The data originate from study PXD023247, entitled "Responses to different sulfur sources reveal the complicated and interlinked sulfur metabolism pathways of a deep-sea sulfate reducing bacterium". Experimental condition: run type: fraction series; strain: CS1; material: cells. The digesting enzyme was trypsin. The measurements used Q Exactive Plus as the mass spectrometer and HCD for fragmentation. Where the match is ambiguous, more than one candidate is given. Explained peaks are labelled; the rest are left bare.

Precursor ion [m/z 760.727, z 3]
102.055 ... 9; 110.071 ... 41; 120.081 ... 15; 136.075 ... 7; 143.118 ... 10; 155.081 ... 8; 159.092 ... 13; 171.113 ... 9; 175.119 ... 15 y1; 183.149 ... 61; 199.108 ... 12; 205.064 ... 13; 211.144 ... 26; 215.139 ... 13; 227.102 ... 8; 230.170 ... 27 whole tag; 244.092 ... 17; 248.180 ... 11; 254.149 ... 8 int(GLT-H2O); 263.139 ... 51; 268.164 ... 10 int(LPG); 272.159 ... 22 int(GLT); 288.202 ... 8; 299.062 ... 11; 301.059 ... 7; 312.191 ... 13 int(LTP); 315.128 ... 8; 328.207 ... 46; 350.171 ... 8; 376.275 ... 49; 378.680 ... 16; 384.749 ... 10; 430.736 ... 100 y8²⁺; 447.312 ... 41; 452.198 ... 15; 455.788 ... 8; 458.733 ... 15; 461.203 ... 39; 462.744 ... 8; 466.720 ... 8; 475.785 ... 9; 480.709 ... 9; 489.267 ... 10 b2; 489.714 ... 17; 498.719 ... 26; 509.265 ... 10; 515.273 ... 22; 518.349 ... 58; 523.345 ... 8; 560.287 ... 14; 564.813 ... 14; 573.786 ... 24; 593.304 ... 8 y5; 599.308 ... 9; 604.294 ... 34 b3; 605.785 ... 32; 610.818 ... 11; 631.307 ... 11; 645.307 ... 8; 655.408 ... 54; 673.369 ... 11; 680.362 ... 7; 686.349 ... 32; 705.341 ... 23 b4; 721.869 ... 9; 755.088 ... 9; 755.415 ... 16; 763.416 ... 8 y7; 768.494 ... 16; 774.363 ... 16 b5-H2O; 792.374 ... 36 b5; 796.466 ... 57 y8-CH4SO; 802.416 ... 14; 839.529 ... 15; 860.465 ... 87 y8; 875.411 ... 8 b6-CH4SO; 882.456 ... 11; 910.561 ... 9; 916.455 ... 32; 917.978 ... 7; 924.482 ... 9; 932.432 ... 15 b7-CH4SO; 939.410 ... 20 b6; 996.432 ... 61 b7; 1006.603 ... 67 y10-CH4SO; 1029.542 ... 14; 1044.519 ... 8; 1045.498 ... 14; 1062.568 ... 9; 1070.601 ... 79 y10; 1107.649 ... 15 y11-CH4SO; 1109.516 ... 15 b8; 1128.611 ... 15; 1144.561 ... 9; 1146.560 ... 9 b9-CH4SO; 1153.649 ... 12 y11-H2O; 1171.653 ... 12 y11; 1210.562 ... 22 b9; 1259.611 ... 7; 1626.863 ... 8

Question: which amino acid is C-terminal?
Arginine (R)

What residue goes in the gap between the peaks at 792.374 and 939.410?
A difference of 147.036 is observed; it matches methionine (M) with oxidation, residue mass 147.035.

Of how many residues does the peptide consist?
Number of residues: 19.

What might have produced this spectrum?
  [+229.1629]-C[+57.0215]VDTSM[+15.9949]GLTPLPGLIM[+15.9949]GTR: 0.99

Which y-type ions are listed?
y1, y5, y7, y8, y10 and y11.

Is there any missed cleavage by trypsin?
No, none.